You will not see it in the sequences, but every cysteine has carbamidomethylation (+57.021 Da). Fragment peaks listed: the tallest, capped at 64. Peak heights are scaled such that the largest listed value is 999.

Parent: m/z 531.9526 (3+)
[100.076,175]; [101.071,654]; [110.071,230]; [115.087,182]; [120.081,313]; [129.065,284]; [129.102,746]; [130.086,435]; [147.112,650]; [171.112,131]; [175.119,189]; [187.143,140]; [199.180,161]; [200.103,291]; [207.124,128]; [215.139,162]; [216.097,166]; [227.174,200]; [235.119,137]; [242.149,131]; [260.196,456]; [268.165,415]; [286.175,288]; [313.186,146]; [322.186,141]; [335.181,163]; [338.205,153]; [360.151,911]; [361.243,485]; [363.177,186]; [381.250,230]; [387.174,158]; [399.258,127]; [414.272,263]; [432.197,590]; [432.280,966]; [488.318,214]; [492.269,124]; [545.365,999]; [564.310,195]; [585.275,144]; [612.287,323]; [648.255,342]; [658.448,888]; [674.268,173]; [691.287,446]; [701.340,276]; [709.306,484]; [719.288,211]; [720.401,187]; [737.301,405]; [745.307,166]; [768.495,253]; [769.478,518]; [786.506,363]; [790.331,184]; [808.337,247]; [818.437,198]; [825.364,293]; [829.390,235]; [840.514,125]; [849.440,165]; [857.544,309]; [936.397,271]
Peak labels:
y1: 147.112
y2: 260.196
y3: 361.243
y4: 432.280
y5: 545.365
y6: 658.448
y7: 786.506
y8: 857.544
b2: 129.065
b4: 363.177
b7: 737.301
b8: 808.337
b9: 936.397
y1-H2O: 129.102
y1-NH3: 130.086
y4-H2O: 414.272
y7-H2O: 768.495
y7-NH3: 769.478
y8-NH3: 840.514
b7-H2O: 719.288
b7-H2O²⁺: 360.151
b8-H2O: 790.331
a2: 101.071
a4: 335.181
a7: 709.306
int. TL-CO: 187.143
int. LI-CO: 199.180
int. AQ: 200.103
int. PH-CO: 207.124
int. TL: 215.139
int. LI: 227.174
int. PH: 235.119
int. QL: 242.149
int. IAT-H2O: 268.165
int. IAT: 286.175
int. AQL: 313.186
int. LIAT: 399.258
Imm-H: 110.071
Best match: AGPHCP[+15.9949]TAQLIATLK
Posterior probability: 40%
Other contenders: AGPH[+15.9949]CPTAQLIATLK (confidence 25%); AGP[+15.9949]HCPTAQLIATLK (confidence 5%)

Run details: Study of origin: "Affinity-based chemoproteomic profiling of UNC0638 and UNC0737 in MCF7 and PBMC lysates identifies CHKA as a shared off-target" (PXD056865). Sampled organism(s): Homo sapiens. Experimental condition: strain: peripheral blood mononuclear cells; material: whole cell lysate; extract: affinity pull-down on immobilised UNC0965 (biotinylated UNC0638). Digestion protease: trypsin. The experiment used Q Exactive as its mass spectrometer. Fragment peaks have been charge-reduced to 1+ wherever their charge could be determined.